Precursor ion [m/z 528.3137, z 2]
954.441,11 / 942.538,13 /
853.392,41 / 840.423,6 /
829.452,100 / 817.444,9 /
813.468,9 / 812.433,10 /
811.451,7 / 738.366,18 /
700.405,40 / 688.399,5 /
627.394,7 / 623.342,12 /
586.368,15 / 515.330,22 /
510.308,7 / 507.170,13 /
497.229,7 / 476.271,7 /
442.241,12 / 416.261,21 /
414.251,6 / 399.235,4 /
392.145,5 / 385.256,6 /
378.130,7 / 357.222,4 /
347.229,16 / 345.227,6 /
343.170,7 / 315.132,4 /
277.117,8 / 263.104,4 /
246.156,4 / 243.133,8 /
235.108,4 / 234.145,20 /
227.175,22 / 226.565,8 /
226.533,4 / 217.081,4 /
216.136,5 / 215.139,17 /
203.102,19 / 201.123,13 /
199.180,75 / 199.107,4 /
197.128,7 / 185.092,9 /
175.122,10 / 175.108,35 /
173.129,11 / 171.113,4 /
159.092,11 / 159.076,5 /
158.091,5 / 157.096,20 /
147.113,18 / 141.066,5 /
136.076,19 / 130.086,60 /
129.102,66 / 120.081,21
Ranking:
  IIENAVAVAR (prob. 99%)
PTMs: none
Theoretical neutral mass: 1054.6135 Da
Bond coverage: 8 of 9
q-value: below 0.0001
Protein: Phosphotransacetylase (Ferpe_2063, H9UF16)
Taxon: Fervidobacterium pennivorans
Neutral mass: 1054.613 Da
Order taken from the database: A9-R10
Labelled peaks:
* 829.452 = y8
* 199.180 = a2
* 700.405 = y7
* 515.330 = y5
* 227.175 = b2
* 416.261 = y4
* 586.368 = y6
* 942.538 = y9
* 623.342 = b6-NH3
* 812.433 = y8-NH3
* 345.227 = y3
* 158.091 = y1-NH3
* 246.156 = y2
* 399.235 = y4-NH3
* 315.132 = int(ENA)

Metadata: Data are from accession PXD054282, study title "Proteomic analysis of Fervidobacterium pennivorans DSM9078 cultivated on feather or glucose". Sample from Fervidobacterium pennivorans DSM 9078. Sample conditions: strain: DSM 9078; genome: CP003260. The peptides result from digestion with trypsin. Run on Orbitrap Exploris 480.